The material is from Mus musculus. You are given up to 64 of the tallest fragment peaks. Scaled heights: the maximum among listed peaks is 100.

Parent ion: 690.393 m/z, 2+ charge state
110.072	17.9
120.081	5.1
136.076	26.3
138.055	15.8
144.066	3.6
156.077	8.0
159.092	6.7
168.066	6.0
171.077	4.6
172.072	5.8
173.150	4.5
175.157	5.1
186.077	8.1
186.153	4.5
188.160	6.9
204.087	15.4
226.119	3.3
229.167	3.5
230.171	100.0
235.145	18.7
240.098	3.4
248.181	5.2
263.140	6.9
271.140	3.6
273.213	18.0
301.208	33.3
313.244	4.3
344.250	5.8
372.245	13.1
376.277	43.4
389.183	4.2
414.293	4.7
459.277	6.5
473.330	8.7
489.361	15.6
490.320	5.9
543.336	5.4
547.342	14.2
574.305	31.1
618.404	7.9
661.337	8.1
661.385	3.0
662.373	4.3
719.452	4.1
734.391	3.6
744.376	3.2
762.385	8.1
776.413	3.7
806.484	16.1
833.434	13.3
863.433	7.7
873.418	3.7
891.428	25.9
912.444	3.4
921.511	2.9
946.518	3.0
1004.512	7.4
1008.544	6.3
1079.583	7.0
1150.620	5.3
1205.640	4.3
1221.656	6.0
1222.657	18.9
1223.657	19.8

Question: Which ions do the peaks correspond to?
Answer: 376.277 (y1) | 489.361 (y2) | 618.404 (y3) | 719.452 (y4) | 806.484 (y5) | 921.511 (y6) | 1008.544 (y7) | 1079.583 (y8) | 301.208 (b1) | 372.245 (b2) | 459.277 (b3) | 574.305 (b4) | 661.337 (b5) | 762.385 (b6) | 891.428 (b7) | 1004.512 (b8) | 744.376 (b6-H2O) | 873.418 (b7-H2O) | 273.213 (a1) | 344.250 (a2) | 734.391 (a6) | 863.433 (a7) | 230.171 (tag ion)

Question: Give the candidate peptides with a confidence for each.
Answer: [TMT6plex]-AASN[Deamidated]STEIK[TMT6plex]
Match probability: 99%

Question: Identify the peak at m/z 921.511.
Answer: The ion observed at m/z 921.511 is y6. It represents the last 6 residues (NSTEIK), charge 1+.

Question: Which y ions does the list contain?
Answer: y1, y2, y3, y4, y5, y6, y7 and y8.

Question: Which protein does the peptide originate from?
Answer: Sortilin-related receptor (Sorl1, O88307), residues 1703 to 1711.